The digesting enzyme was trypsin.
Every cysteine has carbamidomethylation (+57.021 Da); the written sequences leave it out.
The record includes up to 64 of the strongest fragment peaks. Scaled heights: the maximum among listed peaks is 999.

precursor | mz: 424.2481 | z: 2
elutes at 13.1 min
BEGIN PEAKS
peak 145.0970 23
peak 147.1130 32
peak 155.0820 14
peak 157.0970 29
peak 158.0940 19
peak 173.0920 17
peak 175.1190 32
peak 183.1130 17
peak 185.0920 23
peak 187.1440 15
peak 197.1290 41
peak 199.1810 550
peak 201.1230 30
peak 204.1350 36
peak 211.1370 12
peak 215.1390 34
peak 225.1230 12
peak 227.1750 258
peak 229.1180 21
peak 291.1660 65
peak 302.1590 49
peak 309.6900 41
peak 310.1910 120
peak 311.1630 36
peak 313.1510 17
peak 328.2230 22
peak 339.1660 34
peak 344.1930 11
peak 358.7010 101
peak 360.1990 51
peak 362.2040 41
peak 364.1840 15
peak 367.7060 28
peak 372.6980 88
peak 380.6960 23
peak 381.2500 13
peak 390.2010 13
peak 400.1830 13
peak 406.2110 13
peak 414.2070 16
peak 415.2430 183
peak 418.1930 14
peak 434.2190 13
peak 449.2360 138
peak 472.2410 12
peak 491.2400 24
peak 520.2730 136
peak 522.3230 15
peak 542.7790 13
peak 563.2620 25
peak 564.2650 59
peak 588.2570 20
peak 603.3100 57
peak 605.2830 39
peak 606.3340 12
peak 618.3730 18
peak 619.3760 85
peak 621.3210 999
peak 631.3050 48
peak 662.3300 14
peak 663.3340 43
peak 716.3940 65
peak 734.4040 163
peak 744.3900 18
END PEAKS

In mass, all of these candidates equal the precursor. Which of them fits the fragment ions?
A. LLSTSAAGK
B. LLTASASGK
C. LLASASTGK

B; LLTASASGK. The counts of b and y ions that match are 7 for A, 13 for B and 7 for C.

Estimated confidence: confident
Peak identities: 147.1130 y1; 173.0920 y4-NH3 2+; 187.1440 int LT-CO; 197.1290 int LT-H2O; 199.1810 a2; 204.1350 y2; 215.1390 int LT; 225.1230 y5 2+; 227.1750 b2; 291.1660 y3; 302.1590 y7-H2O 2+; 311.1630 y7 2+; 328.2230 b3; 344.1930 y4-H2O; 358.7010 y8-H2O 2+; 362.2040 y4; 367.7060 y8 2+; 381.2500 b4-H2O; 415.2430 parent-H2O 2+; 449.2360 y5; 520.2730 y6; 603.3100 y7-H2O; 621.3210 y7; 716.3940 y8-H2O; 734.4040 y8